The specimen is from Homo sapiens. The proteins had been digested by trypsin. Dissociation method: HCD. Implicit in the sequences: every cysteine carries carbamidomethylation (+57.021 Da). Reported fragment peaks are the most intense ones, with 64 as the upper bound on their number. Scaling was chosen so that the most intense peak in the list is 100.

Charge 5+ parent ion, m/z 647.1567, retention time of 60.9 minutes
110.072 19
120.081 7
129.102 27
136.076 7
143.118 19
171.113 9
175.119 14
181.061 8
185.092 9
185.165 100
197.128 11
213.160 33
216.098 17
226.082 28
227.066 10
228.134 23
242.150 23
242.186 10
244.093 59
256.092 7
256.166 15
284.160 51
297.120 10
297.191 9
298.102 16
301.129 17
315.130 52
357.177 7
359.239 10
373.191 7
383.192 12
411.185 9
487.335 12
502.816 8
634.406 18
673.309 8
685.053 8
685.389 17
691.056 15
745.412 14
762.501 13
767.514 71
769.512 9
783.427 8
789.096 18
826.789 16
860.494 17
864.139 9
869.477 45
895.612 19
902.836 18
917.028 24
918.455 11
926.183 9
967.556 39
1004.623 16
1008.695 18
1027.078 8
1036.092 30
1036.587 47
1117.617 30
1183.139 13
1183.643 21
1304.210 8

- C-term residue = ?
  That is arginine (R).

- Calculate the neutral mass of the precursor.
  Neutral mass = 5 × (m/z − 1.00728) = 3230.747 Da.

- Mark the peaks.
  175.12 is y1 +R; 359.24 is y3 +AL; 487.34 is y4 +K; 634.41 is y5 +F; 762.50 is y6 +K; 1004.62 is y8 +LE; 502.82 is y8 2+; 860.49 is y14 2+; 917.03 is y15 2+ +I; 967.56 is y16 2+ +T; 1036.09 is y17 2+ +H; 691.06 is y17 3+; 1117.62 is y18 2+ +Y; 745.41 is y18 3+; 1183.14 is y19 2+ +M; 789.10 is y19 3+; 826.79 is y20 3+ +L; 869.48 is y22 3+ +GA; 926.18 is y24 3+ +AV; 213.16 is b2 +VL; 1027.08 is y17-H2O 2+; 185.17 is a2; 143.12 is internal-AV-CO; 171.11 is internal-AV; 216.10 is internal-NE-CO; 226.08 is internal-NE-H2O; 228.13 is internal-LN; 242.15 is internal-GAL; 244.09 is internal-NE; 297.12 is internal-NEA-H2O; 301.13 is internal-YH; 315.13 is internal-NEA; 357.18 is internal-LNE; 373.19 is internal-GALM; 110.07 is Imm-H; 120.08 is Imm-F; 136.08 is Imm-Y; 1036.59 is y17 2+ M+1; 1183.64 is y19 2+ M+1

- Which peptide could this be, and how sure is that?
  VLNEAVGALMYHTITLTREDLEKFKALR (99%)

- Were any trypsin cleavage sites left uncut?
  Missed after R18, K23 and K25; count 3.